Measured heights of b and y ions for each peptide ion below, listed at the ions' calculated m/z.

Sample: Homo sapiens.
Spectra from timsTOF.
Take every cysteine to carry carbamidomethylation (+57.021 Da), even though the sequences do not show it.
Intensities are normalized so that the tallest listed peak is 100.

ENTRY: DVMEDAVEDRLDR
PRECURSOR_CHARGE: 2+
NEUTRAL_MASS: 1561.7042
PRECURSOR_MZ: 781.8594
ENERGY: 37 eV
m/z  Height  Ion
475.186  40  b4+
559.331  24  y4+
590.213  88  b5+
674.358  49  y5+
760.318  100  b7+
1004.388  47  b9+
1217.576  46  y10+
1348.616  60  y11+
1388.600  54  b12+

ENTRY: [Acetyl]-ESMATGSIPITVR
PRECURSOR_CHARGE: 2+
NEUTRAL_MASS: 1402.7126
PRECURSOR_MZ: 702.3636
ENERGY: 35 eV
m/z  Height  Ion
259.092  89  b2+
375.235  30  y3+
390.133  58  b3+
461.170  89  b4+
488.319  19  y4+
562.218  23  b5+
585.372  100  y5+
698.456  27  y6+
706.271  38  b7+
785.488  61  y7+
842.509  55  y8+
943.557  38  y9+
1014.594  33  y10+
1145.635  35  y11+

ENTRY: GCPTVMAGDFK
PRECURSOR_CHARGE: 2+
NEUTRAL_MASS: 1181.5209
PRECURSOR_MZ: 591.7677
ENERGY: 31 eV
m/z  Height  Ion
218.059  23  b2+
294.181  56  y2+
409.208  20  y3+
466.230  25  y4+
515.228  17  b5+
537.267  37  y5+
646.269  10  b6+
668.307  65  y6+
767.376  60  y7+
868.423  49  y8+
965.476  100  y9+

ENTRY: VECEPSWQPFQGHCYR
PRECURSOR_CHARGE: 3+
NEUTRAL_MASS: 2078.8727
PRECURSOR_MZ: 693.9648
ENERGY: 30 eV
m/z  Height  Ion
229.118  18  b2+
389.149  54  b3+
498.213  15  y3+
518.192  46  b4+
532.740  50  y8++
596.769  51  y9++
635.272  17  y4+
689.809  34  y10++
692.293  57  y5+
702.276  22  b6+
733.325  54  y11++
781.852  100  y12++
820.352  43  y6+
846.373  35  y13++
888.356  43  b7+
926.388  45  y14++
967.420  17  y7+
990.909  49  y15++
1016.414  27  b8+
1064.473  29  y8+
1113.467  33  b9+
1378.611  18  y10+

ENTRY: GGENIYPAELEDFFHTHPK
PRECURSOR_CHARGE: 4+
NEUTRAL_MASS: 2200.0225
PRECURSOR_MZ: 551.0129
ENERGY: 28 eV
m/z  Height  Ion
244.166  56  y2+
358.136  50  b4+
383.703  45  y6++
471.220  19  b5+
482.272  31  y4+
514.751  40  y8++
579.272  41  y9++
619.331  31  y5+
634.283  24  b6+
635.814  100  y10++
700.336  32  y11++
735.854  59  y12++
784.381  40  y13++
802.373  27  b8+
913.468  16  y7+

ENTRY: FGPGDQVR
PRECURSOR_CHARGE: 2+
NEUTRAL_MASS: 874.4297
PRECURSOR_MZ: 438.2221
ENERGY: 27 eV
m/z  Height  Ion
274.187  28  y2+
402.246  32  y3+
517.273  32  y4+
574.294  100  y5+
671.347  90  y6+
728.369  50  y7+

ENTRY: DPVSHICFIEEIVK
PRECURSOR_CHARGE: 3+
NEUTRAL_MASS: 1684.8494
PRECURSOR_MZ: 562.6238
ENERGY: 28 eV
m/z  Height  Ion
478.718  80  b8++
519.270  24  y8++
617.350  70  y5+
687.858  86  y11++
730.435  69  y6+
737.392  100  y12++
1037.534  70  y8+

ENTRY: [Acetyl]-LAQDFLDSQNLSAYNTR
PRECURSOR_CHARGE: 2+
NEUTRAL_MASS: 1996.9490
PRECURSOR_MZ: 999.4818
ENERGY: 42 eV
m/z  Height  Ion
276.167  57  y2+
390.210  72  y3+
470.225  51  b4+
553.273  29  y4+
617.293  20  b5+
624.310  24  y5+
711.342  80  y6+
730.377  43  b6+
824.426  39  y7+
845.404  29  b7+
932.436  49  b8+
938.469  100  y8+
1153.560  17  y10+
1268.587  27  y11+
1287.622  44  b11+
1381.671  44  y12+
1643.766  20  y14+

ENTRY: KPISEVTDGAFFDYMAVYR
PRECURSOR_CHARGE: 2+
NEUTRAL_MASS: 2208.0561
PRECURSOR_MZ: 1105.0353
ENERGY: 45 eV
m/z  Height  Ion
339.239  62  b3+
555.314  100  b5+
639.328  40  y5+
654.382  31  b6+
802.392  34  y6+
870.457  42  b8+
998.515  47  b10+
1064.487  79  y8+

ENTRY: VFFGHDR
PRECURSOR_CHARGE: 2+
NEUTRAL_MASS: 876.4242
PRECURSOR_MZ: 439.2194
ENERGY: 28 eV
m/z  Height  Ion
247.144  15  b2+
290.146  19  y2+
427.205  16  y3+
484.226  32  y4+
631.295  100  y5+
778.363  39  y6+

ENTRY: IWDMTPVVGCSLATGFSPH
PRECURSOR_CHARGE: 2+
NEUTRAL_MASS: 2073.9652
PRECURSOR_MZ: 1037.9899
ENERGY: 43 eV
m/z  Height  Ion
253.130  27  y2+
300.171  32  b2+
340.162  37  y3+
415.198  57  b3+
487.230  14  y4+
544.251  15  y5+
546.238  20  b4+
645.299  25  y6+
647.286  100  b5+
716.336  13  y7+
744.339  7  b6+
829.420  7  y8+
843.407  24  b7+
916.452  29  y9+
942.475  23  b8+
999.497  9  b9+
1076.483  20  y10+
1133.504  39  y11+
1159.527  7  b10+
1232.573  25  y12+
1331.641  10  y13+
1359.644  8  b12+
1428.694  40  y14+
1430.681  15  b13+
1529.742  5  y15+
1531.728  5  b14+
1588.750  5  b15+
1660.782  14  y16+

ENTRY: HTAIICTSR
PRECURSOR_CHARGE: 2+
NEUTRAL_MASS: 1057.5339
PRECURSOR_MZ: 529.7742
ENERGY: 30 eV
m/z  Height  Ion
239.114  23  b2+
310.151  19  b3+
363.199  9  y3+
423.235  23  b4+
523.229  9  y4+
536.319  16  b5+
636.313  30  y5+
749.397  45  y6+
797.397  9  b7+
820.435  100  y7+
884.429  24  b8+
921.482  15  y8+